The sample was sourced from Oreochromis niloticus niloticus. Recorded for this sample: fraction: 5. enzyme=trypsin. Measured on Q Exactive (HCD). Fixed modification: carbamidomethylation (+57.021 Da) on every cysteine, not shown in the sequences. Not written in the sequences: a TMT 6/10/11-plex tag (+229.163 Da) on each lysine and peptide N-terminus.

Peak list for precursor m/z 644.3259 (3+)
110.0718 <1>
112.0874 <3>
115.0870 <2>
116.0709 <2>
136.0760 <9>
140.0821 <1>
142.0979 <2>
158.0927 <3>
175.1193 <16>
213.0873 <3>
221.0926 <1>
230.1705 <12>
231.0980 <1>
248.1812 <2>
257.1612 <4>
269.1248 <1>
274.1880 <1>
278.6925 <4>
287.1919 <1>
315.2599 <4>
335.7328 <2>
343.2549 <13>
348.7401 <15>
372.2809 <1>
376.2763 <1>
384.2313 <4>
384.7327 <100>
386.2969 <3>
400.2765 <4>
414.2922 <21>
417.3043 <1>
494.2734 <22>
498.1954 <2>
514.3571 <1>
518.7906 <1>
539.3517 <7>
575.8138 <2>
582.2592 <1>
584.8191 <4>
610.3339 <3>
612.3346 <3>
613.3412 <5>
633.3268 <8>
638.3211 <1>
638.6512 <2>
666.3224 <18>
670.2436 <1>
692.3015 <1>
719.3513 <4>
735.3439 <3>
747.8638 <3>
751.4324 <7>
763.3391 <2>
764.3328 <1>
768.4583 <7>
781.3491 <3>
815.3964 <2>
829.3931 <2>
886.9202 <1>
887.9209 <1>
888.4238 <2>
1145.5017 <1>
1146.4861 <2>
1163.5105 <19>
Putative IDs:
#1 GIRPDPGNNN[+0.9840]GDGYVR, 0.99
Mods: deamidation on N10 | Formula: C78[13C]4H128N25[15N]O28 | Precursor error: +3.2 ppm | Cleavages seen: 11 of 15 | Stretches of unproven order: P4-D5, P6-N8, G11-D12
Marked peaks:
- immonium R-NH3, 112.0874
- immonium Y, 136.0760
- y1-NH3+, 158.0927
- y1+, 175.1193
- int. PD, 213.0873
- int. GY, 221.0926
- cleaved tag, 230.1705
- y2-NH3+, 257.1612
- int. PGN, 269.1248
- y2+, 274.1880
- b3++, 278.6925
- b1+, 287.1919
- a2+, 372.2809
- b5++, 384.7327
- b2+, 400.2765
- y4+, 494.2734
- int. PGNNN[+0.9840], 498.1954
- b8++, 518.7906
- b3-NH3+, 539.3517
- b9++, 575.8138
- y11++, 582.2592
- b10++, 633.3268
- precursor-H2O+++, 638.3211
- precursor-NH3+++, 638.6512
- y6+, 666.3224
- b12++, 719.3513
- b13++, 747.8638
- b5-NH3+, 751.4324
- y7-H2O+, 763.3391
- b5+, 768.4583
- y7+, 781.3491
- b14++, 829.3931
- y11-H2O+, 1145.5017
- y11-NH3+, 1146.4861
- y11+, 1163.5105